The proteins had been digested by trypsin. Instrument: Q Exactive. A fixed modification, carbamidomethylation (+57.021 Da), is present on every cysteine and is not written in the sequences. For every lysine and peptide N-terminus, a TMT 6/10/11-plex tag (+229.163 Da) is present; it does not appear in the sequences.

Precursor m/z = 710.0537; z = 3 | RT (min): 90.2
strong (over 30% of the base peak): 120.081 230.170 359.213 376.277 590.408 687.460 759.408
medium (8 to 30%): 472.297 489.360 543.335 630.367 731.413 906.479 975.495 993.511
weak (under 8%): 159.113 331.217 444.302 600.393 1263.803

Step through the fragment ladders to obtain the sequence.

Since the precursor at m/z 710.0537 has charge 3+, its neutral mass is 2127.139 Da.

y-ion series, C-terminus onward, starting at 19.018 (water plus a proton):
y1 376.277: +357.259 = K(+229.16)
y2 489.360: +113.083 = L/I
y3 590.408: +101.048 = T
y4 687.460: +97.052 = P
MH+ exceeds the last y ion by 1440.69, corresponding to a gap that this step does not resolve

Beginning at a proton (1.007), read the b ions from the N-terminus:
b1 359.213: +358.206 = E with the terminal +229.16
b2 472.297: +113.084 = L/I
b3 543.335: +71.038 = A
b4 630.367: +87.032 = S
b5 759.408: +129.041 = E
b6 906.479: +147.071 = F
b7 993.511: +87.032 = S

Between the cleavages of b 993.511 and y 687.460, by the precursor mass: 448.18 = a gap that this step does not resolve

Putting the steps together: ELASEFS[gap 448.18]PTLK. This is not a full sequence. L = Leu or Ile.

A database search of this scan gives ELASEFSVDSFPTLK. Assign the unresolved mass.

448.18 Da is VDSF, whose residues add up to 448.196.
The whole peptide comes to 2127.151 Da, against 2127.139 measured.

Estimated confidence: 99%
Fragment ions:
120.08 imm(F)
230.17 cleaved tag
331.22 a1
359.21 b1
376.28 y1
444.30 a2
472.30 b2
489.36 y2
543.34 b3
590.41 y3
630.37 b4
687.46 y4
731.41 a5
759.41 b5
906.48 b6
975.50 b7-H2O
993.51 b7